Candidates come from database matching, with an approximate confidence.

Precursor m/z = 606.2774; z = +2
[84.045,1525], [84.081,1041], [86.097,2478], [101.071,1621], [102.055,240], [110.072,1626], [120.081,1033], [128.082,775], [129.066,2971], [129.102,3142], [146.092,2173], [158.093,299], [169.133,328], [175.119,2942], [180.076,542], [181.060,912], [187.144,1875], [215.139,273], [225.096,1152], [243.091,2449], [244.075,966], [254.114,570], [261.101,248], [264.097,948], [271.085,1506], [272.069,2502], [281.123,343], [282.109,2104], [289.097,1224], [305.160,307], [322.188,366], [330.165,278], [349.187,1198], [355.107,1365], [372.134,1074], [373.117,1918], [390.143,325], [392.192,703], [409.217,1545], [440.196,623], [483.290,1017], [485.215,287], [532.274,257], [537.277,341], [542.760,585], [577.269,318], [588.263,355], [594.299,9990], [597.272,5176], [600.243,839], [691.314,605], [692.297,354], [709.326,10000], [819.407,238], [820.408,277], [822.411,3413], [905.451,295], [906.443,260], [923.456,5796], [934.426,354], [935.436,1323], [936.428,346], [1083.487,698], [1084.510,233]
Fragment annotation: y1 +R 175.119 | y2 +F 322.188 | y3 +S 409.217 | y4 +Q 537.277 | y5 +G 594.299 | y6 +D 709.326 | y7 +I 822.411 | y8 +T 923.456 | y9 +C[Carbamidomethyl] 1083.487 | b2 +QC[Carbamidomethyl] 289.097 | b3 +T 390.143 | y1-17 158.093 | y2-17 305.160 | y3-17 392.192 | y5-17 577.269 | y6-18 691.314 | y6-17 692.297 | y8-18 905.451 | b2-18 271.085 | b2-17 272.069 | b3-18 372.134 | b3-17 373.117 | b4-18 485.215 | b5-18 600.243 | a1 101.071 | a2 261.101 | parent-18^2+ 597.272 | internal-TI-28 187.144 | internal-TI 215.139 | internal-TID 330.165 | imm(Q-17) 84.045 | imm(L/I) 86.097 | imm(F) 120.081
Matches:
  QC[Carbamidomethyl]TIDGQSFR (prob. 99%)
Mods: carbamidomethylation on C2
Formula: C49H78N16O18S
Monoisotopic mass: 1210.5401 Da
Mass error: +0.1 ppm
Bond coverage: 9 of 9
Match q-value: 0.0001
Taxon: Dreissena polymorpha

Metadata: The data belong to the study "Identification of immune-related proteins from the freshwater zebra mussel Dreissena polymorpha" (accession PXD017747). Organism(s): Dreissena polymorpha. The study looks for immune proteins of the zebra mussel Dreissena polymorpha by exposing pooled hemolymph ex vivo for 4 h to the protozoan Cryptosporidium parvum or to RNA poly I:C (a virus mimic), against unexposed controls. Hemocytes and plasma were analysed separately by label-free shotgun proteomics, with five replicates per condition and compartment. Protein digestion was performed with trypsin. Mass spectrometer used: Q Exactive HF.